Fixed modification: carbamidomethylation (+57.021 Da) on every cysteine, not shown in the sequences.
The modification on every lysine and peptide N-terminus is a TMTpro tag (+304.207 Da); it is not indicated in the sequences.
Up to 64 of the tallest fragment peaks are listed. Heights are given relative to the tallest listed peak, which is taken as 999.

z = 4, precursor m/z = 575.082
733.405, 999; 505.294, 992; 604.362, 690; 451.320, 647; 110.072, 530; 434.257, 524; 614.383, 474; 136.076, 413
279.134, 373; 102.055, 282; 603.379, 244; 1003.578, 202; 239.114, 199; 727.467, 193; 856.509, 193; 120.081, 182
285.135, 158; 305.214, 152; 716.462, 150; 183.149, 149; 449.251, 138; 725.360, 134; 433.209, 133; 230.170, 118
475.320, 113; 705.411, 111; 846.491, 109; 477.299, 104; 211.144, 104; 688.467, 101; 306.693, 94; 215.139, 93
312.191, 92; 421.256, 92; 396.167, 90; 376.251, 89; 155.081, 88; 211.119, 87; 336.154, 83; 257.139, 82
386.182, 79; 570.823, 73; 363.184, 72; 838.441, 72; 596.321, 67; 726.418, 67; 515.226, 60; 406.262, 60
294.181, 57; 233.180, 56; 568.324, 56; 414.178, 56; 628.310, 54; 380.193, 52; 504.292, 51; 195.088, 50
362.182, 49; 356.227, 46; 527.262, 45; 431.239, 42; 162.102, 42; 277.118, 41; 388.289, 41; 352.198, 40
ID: EAVELPLTHFELYK (0.99)
Modified residues: only the fixed ones; Monoisotopic mass: 2296.2964 Da; Intensity explained: 79%; Backbone bonds with an ion: 11 of 13; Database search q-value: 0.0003; Species: Homo sapiens; Observed mass: 2296.299 Da
Fragment matches:
733.405, 999 b4; 505.294, 992 b2; 604.362, 690 b3; 451.320, 647 y1; 110.072, 530 imm. H; 434.257, 524 b1; 614.383, 474 y2; 136.076, 413 imm. Y
279.134, 373 ?; 102.055, 282 imm. E; 603.379, 244 ?; 1003.578, 202 y5; 239.114, 199 internal-TH; 727.467, 193 y3; 856.509, 193 y4; 120.081, 182 imm. F
285.135, 158 internal-HF; 305.214, 152 intact tag; 716.462, 150 ?; 183.149, 149 internal-LP-CO; 449.251, 138 internal-PLTH; 725.360, 134 internal-PLTHFE; 433.209, 133 ?; 230.170, 118 ?
475.320, 113 ?; 705.411, 111 a4; 846.491, 109 b5; 477.299, 104 a2; 211.144, 104 internal-LP; 688.467, 101 ?; 306.693, 94 ?; 215.139, 93 internal-LT
312.191, 92 internal-PLT; 421.256, 92 ?; 396.167, 90 internal-HFE-H2O; 376.251, 89 ?; 155.081, 88 ?; 211.119, 87 internal-TH-CO; 336.154, 83 ?; 257.139, 82 internal-HF-CO
386.182, 79 internal-THF; 570.823, 73 y6++; 363.184, 72 ?; 838.441, 72 ?; 596.321, 67 internal-PLTHF; 726.418, 67 y9++; 515.226, 60 internal-THFE; 406.262, 60 a1
294.181, 57 internal-PLT-H2O; 233.180, 56 ?; 568.324, 56 ?; 414.178, 56 internal-HFE; 628.310, 54 ?; 380.193, 52 ?; 504.292, 51 ?; 195.088, 50 ?
362.182, 49 ?; 356.227, 46 ?; 527.262, 45 internal-HFEL; 431.239, 42 ?; 162.102, 42 ?; 277.118, 41 internal-FE; 388.289, 41 ?; 352.198, 40 internal-LTH

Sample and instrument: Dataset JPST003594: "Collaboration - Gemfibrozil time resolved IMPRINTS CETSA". The sample was sourced from Homo sapiens. Recorded for this sample: strain: PC3; fraction: 12. Proteolytic enzyme: trypsin. Tandem mass spectra were obtained on Q Exactive by means of HCD fragmentation.